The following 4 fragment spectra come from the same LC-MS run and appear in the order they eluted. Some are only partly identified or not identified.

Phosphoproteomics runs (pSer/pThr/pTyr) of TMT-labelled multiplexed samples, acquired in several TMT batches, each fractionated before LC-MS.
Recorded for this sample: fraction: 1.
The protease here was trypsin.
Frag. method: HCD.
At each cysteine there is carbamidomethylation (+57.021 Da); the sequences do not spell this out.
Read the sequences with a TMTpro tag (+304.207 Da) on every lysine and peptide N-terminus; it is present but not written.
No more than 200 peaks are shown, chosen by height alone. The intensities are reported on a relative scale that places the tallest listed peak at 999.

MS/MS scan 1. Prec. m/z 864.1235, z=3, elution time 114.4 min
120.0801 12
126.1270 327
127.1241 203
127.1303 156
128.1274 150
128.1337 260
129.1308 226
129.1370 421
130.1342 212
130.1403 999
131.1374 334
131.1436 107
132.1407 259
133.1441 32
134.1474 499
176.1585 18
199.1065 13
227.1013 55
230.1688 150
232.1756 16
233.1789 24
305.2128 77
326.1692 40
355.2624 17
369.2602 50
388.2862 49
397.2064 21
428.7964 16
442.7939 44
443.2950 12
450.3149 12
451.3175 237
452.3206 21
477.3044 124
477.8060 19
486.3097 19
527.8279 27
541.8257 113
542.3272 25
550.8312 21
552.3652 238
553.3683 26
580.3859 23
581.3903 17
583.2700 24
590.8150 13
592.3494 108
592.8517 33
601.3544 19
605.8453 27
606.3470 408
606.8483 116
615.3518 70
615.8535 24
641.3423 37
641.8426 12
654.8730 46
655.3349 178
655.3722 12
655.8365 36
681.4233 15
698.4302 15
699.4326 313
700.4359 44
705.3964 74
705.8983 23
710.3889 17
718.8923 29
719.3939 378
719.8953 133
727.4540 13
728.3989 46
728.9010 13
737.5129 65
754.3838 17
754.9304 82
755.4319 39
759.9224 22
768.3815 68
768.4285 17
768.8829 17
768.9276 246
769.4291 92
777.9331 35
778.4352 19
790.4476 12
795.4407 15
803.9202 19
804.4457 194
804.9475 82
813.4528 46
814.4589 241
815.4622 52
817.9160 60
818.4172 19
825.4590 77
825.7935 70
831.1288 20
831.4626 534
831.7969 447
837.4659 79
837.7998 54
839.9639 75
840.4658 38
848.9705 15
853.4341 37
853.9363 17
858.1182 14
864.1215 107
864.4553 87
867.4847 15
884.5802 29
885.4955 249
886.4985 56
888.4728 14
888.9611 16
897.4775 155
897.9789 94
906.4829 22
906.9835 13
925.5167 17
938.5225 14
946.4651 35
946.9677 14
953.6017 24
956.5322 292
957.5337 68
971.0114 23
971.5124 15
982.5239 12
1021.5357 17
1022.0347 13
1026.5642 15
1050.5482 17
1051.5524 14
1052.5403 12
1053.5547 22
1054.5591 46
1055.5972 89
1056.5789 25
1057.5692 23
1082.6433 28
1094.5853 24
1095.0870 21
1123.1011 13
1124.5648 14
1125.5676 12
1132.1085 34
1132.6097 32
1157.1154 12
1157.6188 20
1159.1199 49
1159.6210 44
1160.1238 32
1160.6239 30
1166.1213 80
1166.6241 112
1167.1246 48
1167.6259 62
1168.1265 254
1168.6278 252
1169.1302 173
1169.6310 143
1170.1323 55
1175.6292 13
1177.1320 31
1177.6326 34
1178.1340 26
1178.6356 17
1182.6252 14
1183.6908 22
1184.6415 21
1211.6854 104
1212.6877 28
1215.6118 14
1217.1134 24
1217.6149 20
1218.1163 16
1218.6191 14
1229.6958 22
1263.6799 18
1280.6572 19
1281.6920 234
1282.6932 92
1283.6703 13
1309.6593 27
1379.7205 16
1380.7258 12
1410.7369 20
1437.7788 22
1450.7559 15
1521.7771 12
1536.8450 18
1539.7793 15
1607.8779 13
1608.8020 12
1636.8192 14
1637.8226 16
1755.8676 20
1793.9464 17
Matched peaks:
* 130.14 = tag reporter
* 831.46 = p-H3PO4³⁺ M+1
* 134.15 = tag reporter
* 831.80 = p-H3PO4³⁺ M+2
* 129.14 = tag reporter
* 606.35 = b5-H3PO4²⁺
* 719.39 = b7-H3PO4²⁺
* 131.14 = tag reporter
* 126.13 = tag reporter
* 699.43 = y3
* 128.13 = tag reporter
* 132.14 = tag reporter
* 768.93 = b8-H3PO4²⁺
* 552.37 = y2
* 451.32 = y1
* 129.13 = tag reporter
* 130.13 = tag reporter
* 127.12 = tag reporter
* 804.45 = b9-H3PO4²⁺
* 655.33 = b5²⁺
* 127.13 = tag reporter
* 128.13 = tag reporter
* 719.90 = b7-H3PO4²⁺ M+1
* 477.30 = b3-H3PO4²⁺
* 606.85 = b5-H3PO4²⁺ M+1
* 541.83 = b4-H3PO4²⁺
* 131.14 = tag reporter
* 1211.69 = b5-H3PO4
* 769.43 = b8-H3PO4²⁺ M+1
* 804.95 = b9-H3PO4²⁺ M+1
* 305.21 = intact tag
* 839.96 = b10-H3PO4²⁺
* 768.38 = b7²⁺
* 737.51 = b1
* 817.92 = b8²⁺
* 227.10 = int EP
* 369.26 = b1²⁺
* 654.87 = b6-H3PO4²⁺
* 700.44 = y3 M+1
* 442.79 = b2²⁺
* 326.17 = int PEV
* 840.47 = b10-H3PO4²⁺ M+1
* 853.43 = b9²⁺
* 655.84 = b5²⁺ M+1
* 133.14 = tag reporter
* 884.58 = b2
* 1212.69 = b5-H3PO4 M+1
* 1082.64 = b4-H3PO4
* 1309.66 = b5
* 553.37 = y2 M+1
* 542.33 = b4-H3PO4²⁺ M+1
* 953.60 = b3-H3PO4
* 1437.78 = b7-H3PO4
* 452.32 = y1 M+1
* 397.21 = int PEVA
* 831.13 = p-H3PO4³⁺
* 477.81 = b3-H3PO4²⁺ M+1
* 818.42 = b8²⁺ M+1
* 1536.85 = b8-H3PO4
* 1263.68 = y9-NH3
* 768.88 = b7²⁺ M+1
* 853.94 = b9²⁺ M+1
* 888.96 = b10²⁺
* 867.48 = y5-NH3
* 681.42 = y3-H2O
* 858.12 = p-NH3³⁺
* 938.52 = y6-NH3
* 199.11 = int EP-CO
* 590.82 = b4²⁺
* 1607.88 = b9-H3PO4
* 443.30 = b2²⁺ M+1
* 120.08 = Imm-F
* 1521.78 = y11-NH3
* 655.37 = b6-H3PO4²⁺ M+1
Suggested sequence: KFS[Phospho]EEPEVAANFTK selected as M+1 [leaning, 70%]
Observed mass: 2589.349 Da (M+1 peak)

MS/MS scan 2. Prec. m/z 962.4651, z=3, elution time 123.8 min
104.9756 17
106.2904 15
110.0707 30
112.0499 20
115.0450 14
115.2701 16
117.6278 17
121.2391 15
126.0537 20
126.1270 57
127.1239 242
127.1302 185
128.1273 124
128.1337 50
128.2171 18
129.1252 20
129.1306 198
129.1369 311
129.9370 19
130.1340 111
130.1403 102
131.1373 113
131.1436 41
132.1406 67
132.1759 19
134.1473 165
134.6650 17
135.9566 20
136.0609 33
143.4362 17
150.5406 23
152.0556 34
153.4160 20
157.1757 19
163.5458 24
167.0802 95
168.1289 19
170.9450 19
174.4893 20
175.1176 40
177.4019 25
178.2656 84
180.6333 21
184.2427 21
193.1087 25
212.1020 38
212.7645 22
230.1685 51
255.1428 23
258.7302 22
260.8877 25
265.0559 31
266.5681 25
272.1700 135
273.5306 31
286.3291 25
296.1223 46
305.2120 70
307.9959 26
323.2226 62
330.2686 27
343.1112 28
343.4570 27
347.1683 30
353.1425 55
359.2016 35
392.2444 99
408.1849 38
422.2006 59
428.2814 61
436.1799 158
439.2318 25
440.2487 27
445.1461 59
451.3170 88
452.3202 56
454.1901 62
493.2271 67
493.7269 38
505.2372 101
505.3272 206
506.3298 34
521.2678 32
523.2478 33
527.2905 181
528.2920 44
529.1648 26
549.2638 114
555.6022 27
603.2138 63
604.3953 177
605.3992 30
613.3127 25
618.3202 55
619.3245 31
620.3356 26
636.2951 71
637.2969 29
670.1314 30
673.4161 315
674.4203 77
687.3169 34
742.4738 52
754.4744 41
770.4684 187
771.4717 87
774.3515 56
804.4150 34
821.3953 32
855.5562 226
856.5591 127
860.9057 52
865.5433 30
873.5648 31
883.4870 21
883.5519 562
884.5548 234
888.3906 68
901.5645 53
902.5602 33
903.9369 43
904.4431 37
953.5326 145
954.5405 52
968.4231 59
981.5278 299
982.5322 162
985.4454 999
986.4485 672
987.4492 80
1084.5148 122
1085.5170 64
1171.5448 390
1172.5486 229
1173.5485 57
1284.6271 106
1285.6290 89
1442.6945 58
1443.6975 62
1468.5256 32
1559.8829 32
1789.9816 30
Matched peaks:
* 985.45 = y9
* 986.45 = y9 M+1
* 883.55 = b6-H3PO4
* 1171.54 = y11
* 673.42 = b4-H3PO4
* 129.14 = tag reporter
* 981.53 = b6
* 127.12 = tag reporter
* 884.55 = b6-H3PO4 M+1
* 1172.55 = y11 M+1
* 505.33 = b2
* 129.13 = tag reporter
* 770.47 = b5-H3PO4
* 127.13 = tag reporter
* 527.29 = y5
* 604.40 = b3
* 134.15 = tag reporter
* 982.53 = b6 M+1
* 953.53 = a6
* 272.17 = y2
* 128.13 = tag reporter
* 1084.51 = y10
* 131.14 = tag reporter
* 130.13 = tag reporter
* 1284.63 = y12
* 130.14 = tag reporter
* 392.24 = b1
* 1285.63 = y12 M+1
* 771.47 = b5-H3PO4 M+1
* 987.45 = y9 M+2
* 674.42 = b4-H3PO4 M+1
* 305.21 = intact tag
* 888.39 = y8
* 493.23 = y9²⁺
* 132.14 = tag reporter
* 1085.52 = y10 M+1
* 1443.70 = y14 M+1
* 968.42 = y9-NH3
* 1442.69 = y14
* 1173.55 = y11 M+2
* 126.13 = tag reporter
* 774.35 = y7
* 954.54 = a6 M+1
* 128.13 = tag reporter
* 528.29 = y5 M+1
* 903.94 = y18-H3PO4²⁺
* 131.14 = tag reporter
* 175.12 = y1
* 212.10 = int PN
* 493.73 = y9²⁺ M+1
* 904.44 = y18-H3PO4²⁺ M+1
* 359.20 = y3
* 687.32 = y6
* 506.33 = b2 M+1
* 265.06 = int S[Phospho]P
* 605.40 = b3 M+1
* 255.14 = y2-NH3
* 129.13 = tag reporter
Suggested sequence: SLVS[Phospho]PIPS[Phospho]PTGTISVPNSCPASPR [fairly confident, 90%]; SLVS[Phospho]PIPSPT[Phospho]GTISVPNSCPASPR [doubtful, 5%]
Molecular formula: C112[13C]7H200N30[15N]2O44P2S
Intensity explained: 71%
Observed mass: 2884.373 Da
Residues whose order the peaks leave open: S4-I6, P7-T10, G11-T12, P20-A21

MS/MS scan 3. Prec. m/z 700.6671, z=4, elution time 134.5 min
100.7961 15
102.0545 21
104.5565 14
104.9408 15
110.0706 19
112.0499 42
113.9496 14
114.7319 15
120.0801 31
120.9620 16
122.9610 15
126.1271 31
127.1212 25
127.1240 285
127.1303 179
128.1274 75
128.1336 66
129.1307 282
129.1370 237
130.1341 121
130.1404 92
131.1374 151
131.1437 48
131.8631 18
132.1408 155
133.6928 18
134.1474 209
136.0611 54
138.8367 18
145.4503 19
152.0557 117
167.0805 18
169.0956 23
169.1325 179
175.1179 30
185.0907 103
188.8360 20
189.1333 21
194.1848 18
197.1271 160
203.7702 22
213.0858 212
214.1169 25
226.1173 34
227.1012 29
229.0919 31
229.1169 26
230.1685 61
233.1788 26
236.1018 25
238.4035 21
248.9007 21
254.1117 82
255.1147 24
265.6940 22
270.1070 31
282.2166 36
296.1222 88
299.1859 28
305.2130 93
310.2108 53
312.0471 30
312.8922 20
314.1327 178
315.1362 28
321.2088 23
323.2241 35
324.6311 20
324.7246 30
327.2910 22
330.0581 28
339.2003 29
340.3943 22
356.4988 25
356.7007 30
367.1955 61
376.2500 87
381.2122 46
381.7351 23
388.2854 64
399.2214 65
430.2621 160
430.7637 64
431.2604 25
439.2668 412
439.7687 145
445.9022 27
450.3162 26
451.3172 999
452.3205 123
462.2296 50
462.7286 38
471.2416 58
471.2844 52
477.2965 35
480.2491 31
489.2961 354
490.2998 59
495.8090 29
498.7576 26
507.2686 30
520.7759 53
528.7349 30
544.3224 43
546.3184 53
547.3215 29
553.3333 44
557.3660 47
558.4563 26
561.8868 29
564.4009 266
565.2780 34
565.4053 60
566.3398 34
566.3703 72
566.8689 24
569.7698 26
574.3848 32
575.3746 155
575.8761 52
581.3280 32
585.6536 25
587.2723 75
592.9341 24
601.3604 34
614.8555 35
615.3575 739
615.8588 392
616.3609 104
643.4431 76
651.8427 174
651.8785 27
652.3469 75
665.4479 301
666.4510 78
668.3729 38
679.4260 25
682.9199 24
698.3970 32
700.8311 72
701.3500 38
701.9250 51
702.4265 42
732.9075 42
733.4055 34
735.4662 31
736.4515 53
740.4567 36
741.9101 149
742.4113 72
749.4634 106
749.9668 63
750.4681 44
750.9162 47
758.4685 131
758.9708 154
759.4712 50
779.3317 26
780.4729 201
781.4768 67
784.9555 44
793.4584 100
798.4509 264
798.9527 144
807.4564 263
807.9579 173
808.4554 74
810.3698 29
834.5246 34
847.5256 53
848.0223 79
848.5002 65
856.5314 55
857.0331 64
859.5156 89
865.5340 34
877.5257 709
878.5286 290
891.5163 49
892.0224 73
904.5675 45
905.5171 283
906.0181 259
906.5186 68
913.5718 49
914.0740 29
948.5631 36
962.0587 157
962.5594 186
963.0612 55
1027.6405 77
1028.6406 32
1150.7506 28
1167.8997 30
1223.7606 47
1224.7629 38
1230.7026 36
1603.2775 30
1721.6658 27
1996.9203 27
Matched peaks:
* 451.32 = y1
* 615.36 = b5²⁺
* 877.53 = y5
* 439.27 = y5²⁺
* 615.86 = b5²⁺ M+1
* 489.30 = b2-H3PO4
* 665.45 = y3
* 878.53 = y5 M+1
* 127.12 = tag reporter
* 905.52 = b11²⁺
* 129.13 = tag reporter
* 564.40 = y2
* 798.45 = b9-H2O²⁺
* 807.46 = b9²⁺
* 906.02 = b11²⁺ M+1
* 129.14 = tag reporter
* 213.09 = int PD
* 134.15 = tag reporter
* 780.47 = y4
* 962.56 = b12²⁺ M+1
* 127.13 = tag reporter
* 169.13 = int PV-CO
* 314.13 = int PDT
* 807.96 = b9²⁺ M+1
* 197.13 = int PV
* 430.26 = y5-H2O²⁺
* 962.06 = b12²⁺
* 132.14 = tag reporter
* 758.97 = b9-H3PO4²⁺ M+1
* 131.14 = tag reporter
* 741.91 = b8-H2O²⁺
* 439.77 = y5²⁺ M+1
* 798.95 = b9-H2O²⁺ M+1
* 758.47 = b9-H3PO4²⁺
* 452.32 = y1 M+1
* 130.13 = tag reporter
* 616.36 = b5²⁺ M+2
* 185.09 = int PS
* 305.21 = intact tag
* 130.14 = tag reporter
* 859.52 = y5-H2O
* 296.12 = int PDT-H2O
* 666.45 = y3 M+1
* 643.44 = int PLK
* 587.27 = b2
* 128.13 = tag reporter
* 808.46 = b9²⁺ M+2
* 742.41 = b8-H2O²⁺ M+1
* 566.37 = b5-H3PO4²⁺
* 906.52 = b11²⁺ M+2
* 781.48 = y4 M+1
* 128.13 = tag reporter
* 430.76 = y5-H2O²⁺ M+1
* 857.03 = b11-H3PO4²⁺ M+1
* 565.41 = y2 M+1
* 490.30 = b2-H3PO4 M+1
* 963.06 = b12²⁺ M+2
* 856.53 = b11-H3PO4²⁺
* 310.21 = int LPV
* 759.47 = b9-H3PO4²⁺ M+2
* 131.14 = tag reporter
* 750.92 = b8²⁺
* 698.40 = b7-H2O²⁺
* 581.33 = int PSSLPV
* 126.13 = tag reporter
* 495.81 = y6²⁺
* 315.14 = int PDT M+1
* 127.12 = tag reporter
* 566.87 = b5-H3PO4²⁺ M+1
* 381.74 = y4-H2O²⁺
* 167.08 = int PS-H2O
Suggested sequence: TT[Phospho]PLKPSSLPVIPDTIK [leaning, 70%]; T[Phospho]TPLKPSSLPVIPDTIK [doubtful, 25%]
Observed mass: 2798.639 Da

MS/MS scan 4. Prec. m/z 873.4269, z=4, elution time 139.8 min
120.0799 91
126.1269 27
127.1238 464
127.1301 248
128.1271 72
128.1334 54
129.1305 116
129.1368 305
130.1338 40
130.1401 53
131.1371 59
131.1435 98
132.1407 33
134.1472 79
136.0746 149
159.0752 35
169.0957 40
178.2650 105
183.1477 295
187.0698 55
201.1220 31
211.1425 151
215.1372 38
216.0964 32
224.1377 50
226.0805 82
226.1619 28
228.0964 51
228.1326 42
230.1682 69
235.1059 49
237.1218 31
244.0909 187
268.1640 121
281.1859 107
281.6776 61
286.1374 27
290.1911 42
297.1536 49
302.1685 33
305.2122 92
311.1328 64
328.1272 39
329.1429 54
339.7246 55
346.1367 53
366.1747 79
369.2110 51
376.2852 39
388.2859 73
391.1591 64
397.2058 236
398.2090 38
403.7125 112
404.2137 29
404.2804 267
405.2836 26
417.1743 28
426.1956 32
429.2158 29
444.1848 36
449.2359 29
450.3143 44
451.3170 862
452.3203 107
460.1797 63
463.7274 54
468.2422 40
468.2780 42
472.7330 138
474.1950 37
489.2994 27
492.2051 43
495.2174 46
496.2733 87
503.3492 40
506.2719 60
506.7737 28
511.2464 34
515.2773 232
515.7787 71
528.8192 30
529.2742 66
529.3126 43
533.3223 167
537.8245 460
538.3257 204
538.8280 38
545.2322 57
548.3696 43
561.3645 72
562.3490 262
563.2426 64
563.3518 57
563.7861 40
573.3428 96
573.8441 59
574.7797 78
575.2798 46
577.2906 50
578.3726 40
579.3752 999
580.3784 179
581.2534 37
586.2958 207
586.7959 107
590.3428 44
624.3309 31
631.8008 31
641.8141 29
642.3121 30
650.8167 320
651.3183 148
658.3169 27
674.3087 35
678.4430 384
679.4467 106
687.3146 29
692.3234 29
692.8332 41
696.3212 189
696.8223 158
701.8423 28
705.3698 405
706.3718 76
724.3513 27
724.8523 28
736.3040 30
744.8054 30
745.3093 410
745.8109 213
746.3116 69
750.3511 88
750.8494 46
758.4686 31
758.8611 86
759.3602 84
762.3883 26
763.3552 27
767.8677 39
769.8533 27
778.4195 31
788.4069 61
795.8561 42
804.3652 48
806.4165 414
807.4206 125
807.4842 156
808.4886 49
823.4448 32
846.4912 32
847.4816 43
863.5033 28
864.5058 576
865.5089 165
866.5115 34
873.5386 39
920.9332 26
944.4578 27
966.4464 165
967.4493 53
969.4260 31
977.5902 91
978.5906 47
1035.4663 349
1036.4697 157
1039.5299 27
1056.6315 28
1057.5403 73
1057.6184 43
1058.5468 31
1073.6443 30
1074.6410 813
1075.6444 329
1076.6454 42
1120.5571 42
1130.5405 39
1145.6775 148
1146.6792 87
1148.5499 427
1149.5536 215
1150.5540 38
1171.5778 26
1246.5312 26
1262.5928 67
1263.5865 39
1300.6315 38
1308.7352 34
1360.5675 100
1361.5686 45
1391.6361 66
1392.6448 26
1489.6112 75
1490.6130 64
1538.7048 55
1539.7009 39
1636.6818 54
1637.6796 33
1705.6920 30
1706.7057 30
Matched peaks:
* 579.38 = y2
* 451.32 = y1
* 1074.64 = y7
* 864.51 = y5
* 127.12 = tag reporter
* 537.82 = y7²⁺
* 1148.55 = b8-H3PO4
* 806.42 = b5
* 705.37 = b4
* 678.44 = y3
* 1035.47 = b7-H3PO4
* 1075.64 = y7 M+1
* 129.14 = tag reporter
* 183.15 = int PI-CO
* 404.28 = b1
* 562.35 = a3
* 127.13 = tag reporter
* 397.21 = int PIGE
* 1149.55 = b8-H3PO4 M+1
* 538.33 = y7²⁺ M+1
* 244.09 = int NE
* 580.38 = y2 M+1
* 533.32 = b2
* 865.51 = y5 M+1
* 966.45 = b6
* 1036.47 = b7-H3PO4 M+1
* 807.48 = y4
* 211.14 = int PI
* 136.07 = Imm-Y
* 1145.68 = y8
* 807.42 = b5 M+1
* 268.16 = int PIG
* 129.13 = tag reporter
* 452.32 = y1 M+1
* 679.45 = y3 M+1
* 1360.57 = b9
* 131.14 = tag reporter
* 573.34 = y8²⁺
* 305.21 = intact tag
* 977.59 = y6
* 120.08 = Imm-F
* 496.27 = int PIGEV
* 1146.68 = y8 M+1
* 226.08 = int NE-H2O
* 134.15 = tag reporter
* 706.37 = b4 M+1
* 1489.61 = b10
* 1057.54 = y17-NH3²⁺
* 561.36 = y2-H2O
* 128.13 = tag reporter
* 1262.59 = b9-H3PO4
* 1391.64 = b10-H3PO4
* 391.16 = int NEF
* 1490.61 = b10 M+1
* 788.41 = b5-H2O
* 281.68 = y2-NH3²⁺
* 573.84 = y8²⁺ M+1
* 131.14 = tag reporter
* 563.35 = a3 M+1
* 187.07 = int EG
* 1538.70 = b11-H3PO4
* 339.72 = y3²⁺
* 1636.68 = b11
* 128.13 = tag reporter
* 967.45 = b6 M+1
* 130.14 = tag reporter
* 235.11 = int FS
* 808.49 = y4 M+1
* 978.59 = y6 M+1
* 1361.57 = b9 M+1
* 590.34 = b3
* 847.48 = y5-NH3
* 529.31 = y7-NH3²⁺
* 1057.62 = y7-NH3
* 228.13 = int LN
* 290.19 = y2²⁺
* 1076.65 = y7 M+2
* 130.13 = tag reporter
* 169.10 = int AP
* 1539.70 = b11-H3PO4 M+1
* 1263.59 = b9-H3PO4 M+1
* 376.29 = a1
* 1150.55 = b8-H3PO4 M+2
* 215.14 = int IT
* 538.83 = y7²⁺ M+2
* 398.21 = int PIGE M+1
* 159.08 = int TG
* 1308.74 = y9
* 866.51 = y5 M+2
* 302.17 = int SIT
* 1637.68 = b11 M+1
* 132.14 = tag reporter
* 216.10 = int NE-CO
* 846.49 = y5-H2O
* 778.42 = a5
* 201.12 = int SI
* 624.33 = int PIGEVQ
* 528.82 = y7-H2O²⁺
* 1705.69 = b12-H2O
* 1706.71 = b12-H2O M+1
* 449.24 = int FSIT
* 1056.63 = y7-H2O
* 226.16 = y1²⁺
* 489.30 = y6²⁺
* 126.13 = tag reporter
* 286.14 = int GEV
* 1392.64 = b10-H3PO4 M+1
* 1246.53 = b8
* 405.28 = b1 M+1
Suggested sequence: VEGDTCS[Phospho]LNEFSITGSTYAPIGEVQK [confident, 99%]
Molecular formula: C136[13C]14H239N32[15N]4O54PS
Intensity explained: 71%
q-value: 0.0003
Observed mass: 3489.678 Da
Residues whose order the peaks leave open: S7-L8, S12-T17